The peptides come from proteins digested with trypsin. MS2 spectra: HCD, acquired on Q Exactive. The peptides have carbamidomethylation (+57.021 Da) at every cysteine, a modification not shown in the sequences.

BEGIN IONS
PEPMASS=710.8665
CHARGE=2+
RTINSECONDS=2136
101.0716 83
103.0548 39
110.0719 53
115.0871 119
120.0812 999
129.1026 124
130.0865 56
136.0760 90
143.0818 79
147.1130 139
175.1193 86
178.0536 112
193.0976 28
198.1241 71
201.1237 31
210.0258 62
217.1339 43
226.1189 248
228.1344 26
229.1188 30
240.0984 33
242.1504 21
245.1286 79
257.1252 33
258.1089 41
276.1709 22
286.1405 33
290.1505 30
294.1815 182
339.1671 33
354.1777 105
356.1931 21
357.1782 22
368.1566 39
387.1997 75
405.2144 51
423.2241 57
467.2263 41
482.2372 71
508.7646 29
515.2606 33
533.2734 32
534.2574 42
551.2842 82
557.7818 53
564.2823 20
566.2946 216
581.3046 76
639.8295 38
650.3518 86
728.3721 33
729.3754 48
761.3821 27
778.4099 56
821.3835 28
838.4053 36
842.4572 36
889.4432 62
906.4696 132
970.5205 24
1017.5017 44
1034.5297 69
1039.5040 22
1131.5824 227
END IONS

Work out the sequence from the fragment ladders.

Precursor m/z 710.8665 at 2+ works out to 1419.718 Da neutral mass.

y series from the C-terminal end, starting value H2O + H+ (19.018):
y1 147.1130: +128.0952 = K
y2 294.1815: +147.0685 = F
y3 423.2241: +129.0426 = E
y4 551.2842: +128.0601 = Q
y5 650.3518: +99.0676 = V
y6 778.4099: +128.0581 = Q
y7 906.4696: +128.0597 = Q
y8 1034.5297: +128.0601 = Q
y9 1131.5824: +97.0527 = P
Step from the last y ion to MH+: 289.14 = an unresolved gap

b series, reading in from the N-terminus, initial value a proton (1.007):
b2 143.0818: +142.0745 = maybe A + A
b3 290.1505: +147.0687 = F
b4 387.1997: +97.0492 = P
b5 515.2606: +128.0609 = Q

So far the sequence reads {142.0745}FPQQQVQEFK, with masses in place of the unread parts.

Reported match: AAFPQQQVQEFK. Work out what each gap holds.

142.0745 Da is AA, whose residues add up to 142.074.
The peptide's calculated mass is 1419.715 Da.

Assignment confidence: 0.99
Peak annotations:
101.0716	immonium Q
115.0871	a2
120.0812	immonium F
129.1026	y1-18
130.0865	y1-17
143.0818	b2
147.1130	y1
198.1241	int PQ-28
217.1339	int FP-28
226.1189	int PQ
228.1344	int QV
240.0984	int QE-18
245.1286	int FP
257.1252	int QQ
258.1089	int QE
276.1709	y2-18
290.1505	b3
294.1815	y2
339.1671	int VQE-18
354.1777	int PQQ
356.1931	int QQV
357.1782	int VQE
387.1997	b4
405.2144	y3-18
423.2241	y3
482.2372	int PQQQ
508.7646	y8-18^2
515.2606	b5
533.2734	y4-18
534.2574	y4-17
551.2842	y4
557.7818	y9-17^2
566.2946	y9^2
581.3046	int PQQQV
639.8295	y10^2
650.3518	y5
761.3821	y6-17
778.4099	y6
889.4432	y7-17
906.4696	y7
1017.5017	y8-17
1034.5297	y8
1131.5824	y9